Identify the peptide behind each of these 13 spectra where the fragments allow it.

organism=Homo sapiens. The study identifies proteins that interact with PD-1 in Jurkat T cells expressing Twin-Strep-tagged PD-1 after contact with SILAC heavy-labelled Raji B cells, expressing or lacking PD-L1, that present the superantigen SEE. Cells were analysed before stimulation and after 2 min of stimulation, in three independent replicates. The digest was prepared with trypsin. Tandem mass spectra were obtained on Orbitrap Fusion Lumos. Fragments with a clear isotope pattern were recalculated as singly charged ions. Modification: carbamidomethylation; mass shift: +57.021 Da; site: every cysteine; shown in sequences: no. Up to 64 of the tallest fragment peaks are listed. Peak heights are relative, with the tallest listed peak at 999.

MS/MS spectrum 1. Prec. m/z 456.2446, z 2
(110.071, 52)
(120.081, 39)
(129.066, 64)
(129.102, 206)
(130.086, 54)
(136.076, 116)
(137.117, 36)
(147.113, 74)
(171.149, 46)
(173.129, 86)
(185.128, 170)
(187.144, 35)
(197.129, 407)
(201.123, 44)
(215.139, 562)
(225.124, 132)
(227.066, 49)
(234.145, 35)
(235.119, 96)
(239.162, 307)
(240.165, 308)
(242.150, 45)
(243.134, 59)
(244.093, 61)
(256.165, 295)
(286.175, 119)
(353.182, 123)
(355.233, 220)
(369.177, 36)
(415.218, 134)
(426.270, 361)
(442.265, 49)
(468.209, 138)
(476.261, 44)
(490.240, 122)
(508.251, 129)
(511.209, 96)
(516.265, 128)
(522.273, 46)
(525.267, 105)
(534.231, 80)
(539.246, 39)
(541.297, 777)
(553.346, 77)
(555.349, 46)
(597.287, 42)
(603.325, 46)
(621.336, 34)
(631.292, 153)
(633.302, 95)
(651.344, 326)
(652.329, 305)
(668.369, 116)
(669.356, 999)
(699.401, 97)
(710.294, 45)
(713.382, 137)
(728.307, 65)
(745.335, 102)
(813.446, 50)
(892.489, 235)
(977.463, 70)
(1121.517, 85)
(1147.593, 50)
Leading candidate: EIQDAVAR(+10) (almost certain)
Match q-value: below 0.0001 | Organism: Homo sapiens
Fragment annotation: y1 185.128; a2 215.139; b2-H2O 225.124; IQ internal 242.150; b2 243.134; QD internal 244.093; y2 256.165; b3-H2O 353.182; y3 355.233; y4 426.270; b4-H2O 468.209; b5-H2O 539.246; y5 541.297; y6-H2O 651.344; y6-NH3 652.329; y6 669.356

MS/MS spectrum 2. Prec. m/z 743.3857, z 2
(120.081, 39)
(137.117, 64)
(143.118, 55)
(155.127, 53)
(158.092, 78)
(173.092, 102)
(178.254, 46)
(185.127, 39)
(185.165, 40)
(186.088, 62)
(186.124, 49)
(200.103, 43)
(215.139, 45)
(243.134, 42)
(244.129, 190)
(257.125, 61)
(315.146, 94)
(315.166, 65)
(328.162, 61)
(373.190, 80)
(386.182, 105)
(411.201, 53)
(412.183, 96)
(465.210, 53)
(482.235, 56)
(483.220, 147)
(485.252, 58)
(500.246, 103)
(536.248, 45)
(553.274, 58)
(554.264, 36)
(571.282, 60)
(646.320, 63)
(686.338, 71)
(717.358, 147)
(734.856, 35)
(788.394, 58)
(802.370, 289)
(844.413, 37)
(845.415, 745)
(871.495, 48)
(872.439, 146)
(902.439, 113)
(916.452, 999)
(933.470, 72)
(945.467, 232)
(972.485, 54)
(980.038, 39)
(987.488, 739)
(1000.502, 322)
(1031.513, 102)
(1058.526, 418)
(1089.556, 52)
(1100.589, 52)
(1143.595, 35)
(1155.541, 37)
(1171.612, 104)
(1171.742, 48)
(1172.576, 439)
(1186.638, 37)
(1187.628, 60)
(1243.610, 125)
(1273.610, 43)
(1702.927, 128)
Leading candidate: LVCLQSVCNSGLK(+8) (more likely than not)
Fragment annotation: y1-H2O 137.117; y1 155.127; a2 185.165; b3 373.190; y6 686.338; y8 872.439; y9 1000.502; y11 1273.610

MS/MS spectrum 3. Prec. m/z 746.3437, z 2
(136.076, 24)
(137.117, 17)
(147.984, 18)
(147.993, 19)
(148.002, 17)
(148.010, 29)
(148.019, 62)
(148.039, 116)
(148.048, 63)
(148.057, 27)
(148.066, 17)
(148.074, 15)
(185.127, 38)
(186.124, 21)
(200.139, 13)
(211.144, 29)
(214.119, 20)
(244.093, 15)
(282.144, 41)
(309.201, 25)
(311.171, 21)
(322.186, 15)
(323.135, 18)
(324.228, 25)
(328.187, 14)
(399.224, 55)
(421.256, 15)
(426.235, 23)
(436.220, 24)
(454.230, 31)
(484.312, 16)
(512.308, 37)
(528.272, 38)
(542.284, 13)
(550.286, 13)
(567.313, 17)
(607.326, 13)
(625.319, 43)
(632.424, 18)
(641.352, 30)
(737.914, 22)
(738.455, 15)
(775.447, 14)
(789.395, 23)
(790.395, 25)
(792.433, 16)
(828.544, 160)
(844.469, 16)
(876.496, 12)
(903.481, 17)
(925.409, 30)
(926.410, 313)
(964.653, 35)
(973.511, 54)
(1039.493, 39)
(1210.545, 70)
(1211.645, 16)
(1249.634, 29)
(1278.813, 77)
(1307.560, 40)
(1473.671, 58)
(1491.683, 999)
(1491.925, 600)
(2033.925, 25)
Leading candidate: no confident match

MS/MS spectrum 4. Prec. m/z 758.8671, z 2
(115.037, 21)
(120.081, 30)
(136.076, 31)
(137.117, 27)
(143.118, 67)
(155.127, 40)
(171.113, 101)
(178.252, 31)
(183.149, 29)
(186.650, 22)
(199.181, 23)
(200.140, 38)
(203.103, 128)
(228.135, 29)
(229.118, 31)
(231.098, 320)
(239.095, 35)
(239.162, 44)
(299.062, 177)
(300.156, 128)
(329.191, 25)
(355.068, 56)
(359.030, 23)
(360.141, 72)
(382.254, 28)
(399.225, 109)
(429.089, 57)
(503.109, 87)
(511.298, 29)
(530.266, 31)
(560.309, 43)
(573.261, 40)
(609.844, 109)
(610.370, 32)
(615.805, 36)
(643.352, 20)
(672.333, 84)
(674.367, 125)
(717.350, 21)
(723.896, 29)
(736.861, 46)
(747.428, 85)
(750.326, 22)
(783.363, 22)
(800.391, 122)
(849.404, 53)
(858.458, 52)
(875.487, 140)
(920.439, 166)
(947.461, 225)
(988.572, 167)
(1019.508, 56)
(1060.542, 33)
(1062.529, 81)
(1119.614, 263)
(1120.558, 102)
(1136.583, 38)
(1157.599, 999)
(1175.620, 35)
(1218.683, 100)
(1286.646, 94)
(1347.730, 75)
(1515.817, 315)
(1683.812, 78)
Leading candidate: TEEPLFQVEDSSK(+8) (almost certain)
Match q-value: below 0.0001 | Organism: Homo sapiens
Fragment annotation: immonium F 120.081; y1-H2O 137.117; y1 155.127; a2 203.103; b2 231.098; y3 329.191; b3 360.141; y5 573.261; y6 672.333; b6 717.350; y7-NH3 783.363; y7 800.391; y8 947.461; y9 1060.542; y10 1157.599; y11 1286.646

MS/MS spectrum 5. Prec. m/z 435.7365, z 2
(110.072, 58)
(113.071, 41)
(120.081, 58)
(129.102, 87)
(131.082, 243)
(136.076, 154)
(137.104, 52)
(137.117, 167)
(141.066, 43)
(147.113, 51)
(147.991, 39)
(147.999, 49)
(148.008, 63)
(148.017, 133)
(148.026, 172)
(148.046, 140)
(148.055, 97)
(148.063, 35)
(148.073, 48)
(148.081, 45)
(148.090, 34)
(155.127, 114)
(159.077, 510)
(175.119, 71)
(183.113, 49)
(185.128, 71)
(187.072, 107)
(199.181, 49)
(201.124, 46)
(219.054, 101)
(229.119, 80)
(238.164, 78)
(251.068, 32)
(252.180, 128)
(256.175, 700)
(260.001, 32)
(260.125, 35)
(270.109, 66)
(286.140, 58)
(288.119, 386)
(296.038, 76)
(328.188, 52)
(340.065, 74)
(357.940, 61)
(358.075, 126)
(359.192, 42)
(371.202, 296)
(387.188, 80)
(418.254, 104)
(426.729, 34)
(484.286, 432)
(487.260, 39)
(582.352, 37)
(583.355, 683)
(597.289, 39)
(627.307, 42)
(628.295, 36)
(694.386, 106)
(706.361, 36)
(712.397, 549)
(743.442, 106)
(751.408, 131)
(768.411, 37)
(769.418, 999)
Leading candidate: TGEVLDTK(+8) (almost certain)
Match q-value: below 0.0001 | Organism: Homo sapiens
Fragment annotation: a2 131.082; y1-H2O 137.117; b2-H2O 141.066; y1 155.127; b2 159.077; GE internal 187.072; EV-CO internal 201.124; EV internal 229.119; y2-H2O 238.164; y2 256.175; a3 260.125; b3-H2O 270.109; GEV internal 286.140; b3 288.119; VLD internal 328.188; a4 359.192; y3 371.202; b4 387.188; prec-H2O^2 426.729; y4 484.286; y5 583.355; b6-H2O 597.289; y6-H2O 694.386; y6 712.397; y7-H2O 751.408; y7 769.418

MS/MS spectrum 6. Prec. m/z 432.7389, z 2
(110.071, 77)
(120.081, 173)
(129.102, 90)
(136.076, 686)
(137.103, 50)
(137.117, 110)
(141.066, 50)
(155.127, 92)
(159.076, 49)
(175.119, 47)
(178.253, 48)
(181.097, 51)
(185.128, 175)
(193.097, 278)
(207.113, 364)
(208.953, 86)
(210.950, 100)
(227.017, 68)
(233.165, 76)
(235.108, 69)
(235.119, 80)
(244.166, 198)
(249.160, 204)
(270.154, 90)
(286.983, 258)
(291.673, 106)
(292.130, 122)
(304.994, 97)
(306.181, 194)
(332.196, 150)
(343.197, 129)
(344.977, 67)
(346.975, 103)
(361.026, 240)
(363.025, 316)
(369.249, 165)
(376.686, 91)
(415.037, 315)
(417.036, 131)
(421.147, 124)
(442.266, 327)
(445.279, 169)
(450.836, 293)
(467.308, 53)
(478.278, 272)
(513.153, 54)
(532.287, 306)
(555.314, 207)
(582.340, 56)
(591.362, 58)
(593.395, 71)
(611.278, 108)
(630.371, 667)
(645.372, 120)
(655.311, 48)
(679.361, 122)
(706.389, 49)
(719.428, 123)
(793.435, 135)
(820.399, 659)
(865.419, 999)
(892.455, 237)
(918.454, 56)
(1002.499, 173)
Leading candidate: AYYQLAK(+8) (about even)
Fragment annotation: immonium Y 136.076; y1-H2O 137.117; y1 155.127; a2 207.113; b2 235.108; y4 467.308; y5 630.371; y6 793.435

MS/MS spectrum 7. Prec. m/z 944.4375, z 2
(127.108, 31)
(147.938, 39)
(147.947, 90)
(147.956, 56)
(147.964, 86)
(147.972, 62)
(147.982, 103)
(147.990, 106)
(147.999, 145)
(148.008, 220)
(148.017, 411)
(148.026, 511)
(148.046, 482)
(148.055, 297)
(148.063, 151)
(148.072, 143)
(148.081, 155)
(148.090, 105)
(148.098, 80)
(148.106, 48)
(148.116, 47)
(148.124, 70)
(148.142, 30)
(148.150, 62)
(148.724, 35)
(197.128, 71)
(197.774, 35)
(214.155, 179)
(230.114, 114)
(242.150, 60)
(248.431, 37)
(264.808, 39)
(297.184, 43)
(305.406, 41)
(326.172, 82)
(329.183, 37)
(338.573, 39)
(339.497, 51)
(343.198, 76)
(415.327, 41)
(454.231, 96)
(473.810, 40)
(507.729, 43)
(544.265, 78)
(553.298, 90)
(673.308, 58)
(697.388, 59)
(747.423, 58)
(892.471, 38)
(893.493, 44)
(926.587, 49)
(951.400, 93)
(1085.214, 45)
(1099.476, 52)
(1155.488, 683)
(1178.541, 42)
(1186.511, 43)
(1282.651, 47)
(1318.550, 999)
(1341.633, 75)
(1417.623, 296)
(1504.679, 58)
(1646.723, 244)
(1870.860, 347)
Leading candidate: QITQVYGFYDECQTK(+8) (almost certain)
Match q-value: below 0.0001 | Organism: Homo sapiens
Fragment annotation: a2 214.155; b2 242.150; b3-NH3 326.172; TQV internal 329.183; b3 343.198; b4-NH3 454.231; y4 544.265; b5-NH3 553.298; y5 673.308; y7 951.400; y9 1155.488; y10 1318.550; y11 1417.623; y13 1646.723

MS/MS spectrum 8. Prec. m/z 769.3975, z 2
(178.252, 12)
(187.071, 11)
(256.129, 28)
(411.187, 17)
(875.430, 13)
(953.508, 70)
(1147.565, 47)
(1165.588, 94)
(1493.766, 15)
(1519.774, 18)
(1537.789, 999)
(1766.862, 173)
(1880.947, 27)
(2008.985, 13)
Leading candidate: ATTVPDFQETR(+10)PR(+10) (about even)
Fragment annotation: b3-H2O 256.129; y7 953.508; y9-H2O 1147.565; y9 1165.588; prec 1537.789

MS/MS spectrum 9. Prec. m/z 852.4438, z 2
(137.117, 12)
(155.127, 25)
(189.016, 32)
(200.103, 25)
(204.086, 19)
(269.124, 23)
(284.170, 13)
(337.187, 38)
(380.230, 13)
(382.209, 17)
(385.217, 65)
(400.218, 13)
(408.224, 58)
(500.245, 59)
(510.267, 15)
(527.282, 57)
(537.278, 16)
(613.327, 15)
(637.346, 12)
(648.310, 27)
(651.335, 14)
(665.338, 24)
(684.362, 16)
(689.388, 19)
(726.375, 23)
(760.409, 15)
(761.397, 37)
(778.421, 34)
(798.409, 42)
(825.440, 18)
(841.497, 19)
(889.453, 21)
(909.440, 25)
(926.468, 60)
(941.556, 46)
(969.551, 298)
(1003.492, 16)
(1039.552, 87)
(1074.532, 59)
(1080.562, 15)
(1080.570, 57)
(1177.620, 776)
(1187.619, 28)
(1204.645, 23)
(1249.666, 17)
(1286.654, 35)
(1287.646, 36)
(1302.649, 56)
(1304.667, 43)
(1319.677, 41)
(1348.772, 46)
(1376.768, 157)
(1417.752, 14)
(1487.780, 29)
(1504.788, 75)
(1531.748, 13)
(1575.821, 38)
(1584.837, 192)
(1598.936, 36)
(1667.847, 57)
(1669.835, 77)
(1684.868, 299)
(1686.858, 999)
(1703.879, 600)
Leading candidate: QASIQHIQNAIDTEK(+8) (almost certain)
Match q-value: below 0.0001 | Organism: Homo sapiens
Fragment annotation: y1-H2O 137.117; y1 155.127; b2 200.103; b3-H2O 269.124; y2 284.170; b4-H2O 382.209; y3 385.217; b4 400.218; y4 500.245; b5-H2O 510.267; b10-H2O^2 537.278; y5 613.327; a6 637.346; b6-NH3 648.310; b12-H2O^2 651.335; b6 665.338; y6 684.362; b7-H2O 760.409; b7-NH3 761.397; b7 778.421; y7 798.409; b8-NH3 889.453; y8-NH3 909.440; y8 926.468; b9-NH3 1003.492; y9 1039.552; b10-NH3 1074.532; b11-NH3 1187.619; b11 1204.645; y11-H2O 1286.654; y11-NH3 1287.646; b12-NH3 1302.649; y11 1304.667; b12 1319.677; y12 1417.752; y13 1504.788; b14-H2O 1531.748; y14 1575.821; prec 1703.879

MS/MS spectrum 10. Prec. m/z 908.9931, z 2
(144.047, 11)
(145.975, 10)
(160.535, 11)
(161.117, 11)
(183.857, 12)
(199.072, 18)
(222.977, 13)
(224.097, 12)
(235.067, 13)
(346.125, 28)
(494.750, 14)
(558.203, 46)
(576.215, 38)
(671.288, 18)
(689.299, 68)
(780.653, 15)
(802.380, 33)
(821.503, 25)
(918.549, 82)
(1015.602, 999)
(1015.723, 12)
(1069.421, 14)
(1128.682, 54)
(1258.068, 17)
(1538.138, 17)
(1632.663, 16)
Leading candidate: ETSEELLPPPVQTQIK(+8) (highly likely)
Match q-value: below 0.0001 | Organism: Homo sapiens
Fragment annotation: SEE internal 346.125; b5-H2O 558.203; b5 576.215; b6-H2O 671.288; b6 689.299; b7 802.380; y7 821.503; y8 918.549; y9 1015.602; y10 1128.682

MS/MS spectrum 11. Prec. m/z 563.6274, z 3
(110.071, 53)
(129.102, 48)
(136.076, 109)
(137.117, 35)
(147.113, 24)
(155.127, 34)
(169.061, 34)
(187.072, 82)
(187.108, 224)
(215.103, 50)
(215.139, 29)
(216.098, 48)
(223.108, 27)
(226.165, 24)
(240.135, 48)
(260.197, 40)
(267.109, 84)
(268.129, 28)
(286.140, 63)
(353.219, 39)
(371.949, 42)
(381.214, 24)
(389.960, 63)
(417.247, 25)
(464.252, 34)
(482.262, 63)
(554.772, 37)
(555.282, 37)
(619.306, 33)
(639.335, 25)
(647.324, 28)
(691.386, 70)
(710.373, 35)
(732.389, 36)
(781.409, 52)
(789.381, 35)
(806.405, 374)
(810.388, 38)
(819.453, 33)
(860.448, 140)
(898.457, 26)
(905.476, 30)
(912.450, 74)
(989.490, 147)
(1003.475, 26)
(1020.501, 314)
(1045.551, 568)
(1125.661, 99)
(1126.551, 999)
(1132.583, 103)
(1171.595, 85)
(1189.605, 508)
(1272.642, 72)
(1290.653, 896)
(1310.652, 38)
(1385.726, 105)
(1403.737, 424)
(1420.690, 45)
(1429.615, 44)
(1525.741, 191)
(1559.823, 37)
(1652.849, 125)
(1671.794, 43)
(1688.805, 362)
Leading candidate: EGVLTGSPEQK(+8)EEAAK(+8) (almost certain)
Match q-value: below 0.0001 | Organism: Homo sapiens
Fragment annotation: y1-H2O 137.117; y1 155.127; b2-H2O 169.061; b2 187.072; LT internal 215.139; y2 226.165; b3-H2O 268.129; b3 286.140; b4-H2O 381.214; b5-H2O 482.262; y5 555.282; y7 819.453; y9 1045.551; y10 1132.583; y11-H2O 1171.595; y11 1189.605; y12-H2O 1272.642; y12 1290.653; y13-H2O 1385.726; y13 1403.737; y15 1559.823

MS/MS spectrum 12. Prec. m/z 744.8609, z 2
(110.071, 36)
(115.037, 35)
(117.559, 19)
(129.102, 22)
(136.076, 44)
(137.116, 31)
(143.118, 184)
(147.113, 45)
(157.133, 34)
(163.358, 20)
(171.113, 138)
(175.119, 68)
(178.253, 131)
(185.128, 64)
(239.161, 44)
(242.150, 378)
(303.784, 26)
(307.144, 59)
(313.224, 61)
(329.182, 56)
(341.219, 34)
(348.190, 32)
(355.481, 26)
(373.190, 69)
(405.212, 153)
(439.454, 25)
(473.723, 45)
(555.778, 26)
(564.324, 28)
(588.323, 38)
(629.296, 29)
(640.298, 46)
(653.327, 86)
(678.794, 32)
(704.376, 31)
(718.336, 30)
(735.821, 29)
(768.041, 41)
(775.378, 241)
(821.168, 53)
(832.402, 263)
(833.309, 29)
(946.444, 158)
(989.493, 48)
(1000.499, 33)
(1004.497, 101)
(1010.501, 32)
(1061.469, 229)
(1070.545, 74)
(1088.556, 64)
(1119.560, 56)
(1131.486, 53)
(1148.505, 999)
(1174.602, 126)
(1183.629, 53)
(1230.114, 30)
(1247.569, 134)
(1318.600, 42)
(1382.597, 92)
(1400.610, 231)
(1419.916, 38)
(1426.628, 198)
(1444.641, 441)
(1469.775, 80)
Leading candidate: GLAVSDNGPCLGYR(+10) (almost certain)
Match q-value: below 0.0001 | Organism: Homo sapiens
Fragment annotation: immonium Y 136.076; a2 143.118; b2 171.113; y1 185.128; b3 242.150; a4 313.224; b4 341.219; y2 348.190; y3 405.212; y8^2 473.723; b7-NH3 640.298; y6 775.378; y7 832.402; y8 946.444; y9 1061.469; y10-NH3 1131.486; y10 1148.505; y11 1247.569; y12 1318.600

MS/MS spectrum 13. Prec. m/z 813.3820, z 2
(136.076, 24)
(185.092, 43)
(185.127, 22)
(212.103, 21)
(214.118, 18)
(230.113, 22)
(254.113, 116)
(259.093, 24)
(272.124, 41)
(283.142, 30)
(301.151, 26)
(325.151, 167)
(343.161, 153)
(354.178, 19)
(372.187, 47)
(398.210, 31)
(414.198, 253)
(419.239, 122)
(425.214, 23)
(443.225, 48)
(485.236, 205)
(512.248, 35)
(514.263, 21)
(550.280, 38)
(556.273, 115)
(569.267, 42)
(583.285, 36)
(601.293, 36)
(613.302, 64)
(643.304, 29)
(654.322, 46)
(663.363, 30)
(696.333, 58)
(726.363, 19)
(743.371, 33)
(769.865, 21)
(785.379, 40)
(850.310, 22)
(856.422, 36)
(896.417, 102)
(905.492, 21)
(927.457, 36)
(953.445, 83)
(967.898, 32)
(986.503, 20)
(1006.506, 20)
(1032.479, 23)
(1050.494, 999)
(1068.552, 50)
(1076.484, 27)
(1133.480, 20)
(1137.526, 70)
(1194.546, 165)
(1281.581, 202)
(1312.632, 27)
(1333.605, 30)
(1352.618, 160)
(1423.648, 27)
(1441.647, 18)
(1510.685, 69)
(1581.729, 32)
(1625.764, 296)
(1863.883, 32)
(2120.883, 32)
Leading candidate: SPEDEYELLMPHR(+10) (highly likely)
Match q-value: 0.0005 | Organism: Homo sapiens
Fragment annotation: immonium Y 136.076; b2 185.092; y1 185.127; y3 419.239; y4 550.280; y5 663.363; y12^2 769.865; b7 850.310; y7 905.492; y8 1068.552; b9 1076.484; y10 1312.632; b12 1441.647